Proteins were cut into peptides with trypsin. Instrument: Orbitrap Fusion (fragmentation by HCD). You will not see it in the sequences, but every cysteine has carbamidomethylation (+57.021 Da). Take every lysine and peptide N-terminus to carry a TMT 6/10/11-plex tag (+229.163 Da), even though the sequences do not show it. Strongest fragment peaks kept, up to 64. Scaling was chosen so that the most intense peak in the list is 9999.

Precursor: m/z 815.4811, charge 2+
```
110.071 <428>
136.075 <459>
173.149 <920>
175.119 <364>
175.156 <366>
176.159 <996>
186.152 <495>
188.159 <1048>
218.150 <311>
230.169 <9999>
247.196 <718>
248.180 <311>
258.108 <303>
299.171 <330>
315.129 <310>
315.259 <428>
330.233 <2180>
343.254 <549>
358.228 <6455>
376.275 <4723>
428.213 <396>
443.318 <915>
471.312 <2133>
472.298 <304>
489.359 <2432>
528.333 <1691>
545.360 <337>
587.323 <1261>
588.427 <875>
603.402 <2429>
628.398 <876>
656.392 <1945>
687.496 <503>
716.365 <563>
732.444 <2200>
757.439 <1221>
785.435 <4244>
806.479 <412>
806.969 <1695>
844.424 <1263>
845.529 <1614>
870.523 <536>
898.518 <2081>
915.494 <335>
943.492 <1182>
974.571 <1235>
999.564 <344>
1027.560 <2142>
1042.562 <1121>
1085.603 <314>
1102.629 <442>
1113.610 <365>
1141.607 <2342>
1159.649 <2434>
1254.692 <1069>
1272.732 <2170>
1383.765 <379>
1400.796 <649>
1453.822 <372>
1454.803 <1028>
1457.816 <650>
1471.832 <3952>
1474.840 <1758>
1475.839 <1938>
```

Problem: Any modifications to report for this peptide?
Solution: None.

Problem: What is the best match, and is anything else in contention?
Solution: QLGQEIENLK
Confidence: almost certain

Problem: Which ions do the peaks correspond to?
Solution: 230.17 -> intact tag | 258.11 -> QE internal | 299.17 -> LGQ internal | 315.13 -> GQE internal | 330.23 -> a1 | 358.23 -> b1 | 376.28 -> y1 | 428.21 -> LGQE internal | 443.32 -> a2 | 471.31 -> b2 | 489.36 -> y2 | 528.33 -> b3 | 603.40 -> y3 | 628.40 -> a4 | 656.39 -> b4 | 732.44 -> y4 | 757.44 -> a5 | 785.44 -> b5 | 806.48 -> prec-H2O^2+ | 806.97 -> prec-NH3^2+ | 845.53 -> y5 | 870.52 -> a6 | 898.52 -> b6 | 974.57 -> y6 | 999.56 -> a7 | 1027.56 -> b7 | 1085.60 -> y7-NH3 | 1102.63 -> y7 | 1113.61 -> a8 | 1141.61 -> b8 | 1159.65 -> y8 | 1254.69 -> b9 | 1272.73 -> y9

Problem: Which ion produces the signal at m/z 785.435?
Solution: You are looking at b5 at m/z 785.435, which corresponds to the first 5 residues (QLGQE), charge 1+.

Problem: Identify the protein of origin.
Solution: Laminin subunit alpha (LanA, Q00174), residues 2649 to 2658 (shared; other genes: 1).